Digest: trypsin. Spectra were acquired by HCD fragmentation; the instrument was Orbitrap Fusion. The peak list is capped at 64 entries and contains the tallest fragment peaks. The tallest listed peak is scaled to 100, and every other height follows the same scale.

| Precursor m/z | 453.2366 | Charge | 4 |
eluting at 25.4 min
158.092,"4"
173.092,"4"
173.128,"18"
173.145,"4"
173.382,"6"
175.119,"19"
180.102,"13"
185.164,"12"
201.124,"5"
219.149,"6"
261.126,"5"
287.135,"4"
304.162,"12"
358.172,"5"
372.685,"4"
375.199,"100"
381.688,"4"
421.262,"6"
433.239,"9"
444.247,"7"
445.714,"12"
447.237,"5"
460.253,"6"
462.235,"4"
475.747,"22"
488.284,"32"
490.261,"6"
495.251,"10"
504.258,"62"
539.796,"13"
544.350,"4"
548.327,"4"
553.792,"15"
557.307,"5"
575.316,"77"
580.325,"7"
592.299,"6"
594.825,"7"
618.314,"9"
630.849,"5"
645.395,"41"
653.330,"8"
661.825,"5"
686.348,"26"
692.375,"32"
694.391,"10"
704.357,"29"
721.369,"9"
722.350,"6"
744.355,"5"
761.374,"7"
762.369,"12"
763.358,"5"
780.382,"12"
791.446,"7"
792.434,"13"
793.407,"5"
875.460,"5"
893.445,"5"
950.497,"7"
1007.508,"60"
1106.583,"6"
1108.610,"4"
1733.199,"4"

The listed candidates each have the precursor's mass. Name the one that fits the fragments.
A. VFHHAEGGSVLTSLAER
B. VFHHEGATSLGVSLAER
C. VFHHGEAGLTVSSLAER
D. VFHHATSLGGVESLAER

It is D, VFHHATSLGGVESLAER. Count the b and y ions that match: 8 for A, 7 for B, 7 for C and 16 for D.

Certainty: 99%
Matched peaks:
y3	375.199
y5	575.316
b10^2	504.258
b10	1007.508
y4	488.284
y6	704.357
y6-H2O	686.348
b9^2	475.747
y1	175.119
internal SL-CO	173.128
b11^2	553.792
b7-H2O	762.369
b7	780.382
y2	304.162
b10-H2O^2	495.251
b12^2	618.314
a2	219.149
b11	1106.583
b5	592.299
b13^2	661.825
y3-NH3	358.172
b8-H2O	875.460
internal SL	201.124
b8^2	447.237
y5-H2O	557.307
b7-H2O^2	381.688
y2-NH3	287.135
internal AT	173.092
y1-NH3	158.092